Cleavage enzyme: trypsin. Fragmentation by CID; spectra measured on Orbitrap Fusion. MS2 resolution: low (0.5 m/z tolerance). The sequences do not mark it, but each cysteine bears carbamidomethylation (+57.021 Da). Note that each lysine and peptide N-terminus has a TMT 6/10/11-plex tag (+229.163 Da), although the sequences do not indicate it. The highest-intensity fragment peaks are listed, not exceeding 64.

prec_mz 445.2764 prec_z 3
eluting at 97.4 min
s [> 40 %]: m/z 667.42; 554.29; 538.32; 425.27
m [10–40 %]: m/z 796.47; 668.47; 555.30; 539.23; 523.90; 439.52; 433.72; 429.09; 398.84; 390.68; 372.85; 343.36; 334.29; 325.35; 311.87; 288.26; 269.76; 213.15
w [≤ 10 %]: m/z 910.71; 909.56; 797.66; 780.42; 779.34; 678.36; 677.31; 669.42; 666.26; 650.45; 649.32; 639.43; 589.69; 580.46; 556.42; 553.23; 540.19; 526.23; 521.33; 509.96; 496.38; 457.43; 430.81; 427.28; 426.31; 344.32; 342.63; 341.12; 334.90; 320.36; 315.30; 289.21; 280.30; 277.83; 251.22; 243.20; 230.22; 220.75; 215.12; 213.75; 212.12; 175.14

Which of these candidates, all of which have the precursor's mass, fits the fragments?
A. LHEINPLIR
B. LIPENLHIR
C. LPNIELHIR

LPNIELHIR, candidate C. Counting the matched b and y ions gives 7 for A, 14 for B and 17 for C.

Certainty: 99%
Labelled peaks:
175.14 y1 +R
288.26 y2 +I
425.27 y3 +H
213.15 y3^2
538.32 y4 +L
269.76 y4^2
780.42 y6 +IE
390.68 y6^2
496.38 y8^2 +PN
343.36 b1 +L
554.29 b3 +PN
796.47 b5 +IE
398.84 b5^2
909.56 b6 +L
523.90 b7^2 +H
580.46 b8^2 +I
315.30 a1
334.29 y5^2 or b4^2
667.42 y5 or b4
439.52 p-18^3
426.31 y3 M+1
539.23 y4 M+1
555.30 b3 M+1
797.66 b5 M+1
910.71 b6 M+1